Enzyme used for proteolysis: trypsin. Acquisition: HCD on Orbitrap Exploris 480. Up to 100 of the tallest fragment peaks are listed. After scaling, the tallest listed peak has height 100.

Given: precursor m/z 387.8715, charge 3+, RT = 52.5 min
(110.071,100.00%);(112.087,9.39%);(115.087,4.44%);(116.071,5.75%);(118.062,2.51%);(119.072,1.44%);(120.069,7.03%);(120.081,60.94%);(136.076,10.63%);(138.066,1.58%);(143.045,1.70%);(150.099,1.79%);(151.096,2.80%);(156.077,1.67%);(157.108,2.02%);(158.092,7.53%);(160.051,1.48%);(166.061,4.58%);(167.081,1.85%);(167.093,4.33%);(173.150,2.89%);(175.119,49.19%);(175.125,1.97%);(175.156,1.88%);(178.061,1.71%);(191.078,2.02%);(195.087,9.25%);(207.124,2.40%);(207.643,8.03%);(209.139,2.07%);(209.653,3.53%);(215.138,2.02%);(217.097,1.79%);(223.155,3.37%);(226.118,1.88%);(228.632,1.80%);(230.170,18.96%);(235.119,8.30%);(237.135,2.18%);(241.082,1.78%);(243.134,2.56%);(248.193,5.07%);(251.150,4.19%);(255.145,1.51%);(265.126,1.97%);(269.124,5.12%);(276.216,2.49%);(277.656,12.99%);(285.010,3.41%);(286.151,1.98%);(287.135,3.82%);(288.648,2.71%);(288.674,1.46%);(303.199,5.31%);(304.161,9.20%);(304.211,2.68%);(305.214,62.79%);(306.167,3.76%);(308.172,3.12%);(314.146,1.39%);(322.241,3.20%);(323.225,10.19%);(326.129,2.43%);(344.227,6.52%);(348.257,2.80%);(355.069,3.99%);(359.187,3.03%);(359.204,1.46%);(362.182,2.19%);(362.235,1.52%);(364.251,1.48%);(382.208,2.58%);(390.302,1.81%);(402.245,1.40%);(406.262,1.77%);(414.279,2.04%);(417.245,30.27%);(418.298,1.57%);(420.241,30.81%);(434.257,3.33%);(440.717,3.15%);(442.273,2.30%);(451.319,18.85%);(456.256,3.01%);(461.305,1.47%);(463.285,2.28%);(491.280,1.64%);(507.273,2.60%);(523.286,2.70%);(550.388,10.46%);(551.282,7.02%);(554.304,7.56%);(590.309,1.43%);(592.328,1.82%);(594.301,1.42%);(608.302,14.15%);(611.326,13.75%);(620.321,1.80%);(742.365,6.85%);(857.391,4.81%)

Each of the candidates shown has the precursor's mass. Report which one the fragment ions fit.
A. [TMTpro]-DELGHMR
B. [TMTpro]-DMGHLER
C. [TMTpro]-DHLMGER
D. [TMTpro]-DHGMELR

(B)
Matched ions (b and y): 3 for A, 11 for B, 4 for C and 4 for D.

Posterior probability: 0.99
Interpreted peaks: 175.119 [y1 +R]; 304.161 [y2 +E]; 417.245 [y3 +L]; 554.304 [y4 +H]; 277.656 [y4²⁺]; 611.326 [y5 +G]; 306.167 [y5²⁺]; 742.365 [y6 +M]; 420.241 [b1 +[TMTpro]-D]; 551.282 [b2 +M]; 608.302 [b3 +G]; 157.108 [y1-H2O]; 158.092 [y1-NH3]; 286.151 [y2-H2O]; 287.135 [y2-NH3]; 594.301 [y5-NH3]; 523.286 [a2]; 167.093 [internal GH-CO]; 195.087 [internal GH]; 215.138 [internal LE-CO]; 223.155 [internal HL-CO]; 243.134 [internal LE]; 251.150 [internal HL]; 308.172 [internal GHL]; 326.129 [internal MGH]; 110.071 [imm(H)]; 112.087 [imm(R-NH3)]; 305.214 [tag ion]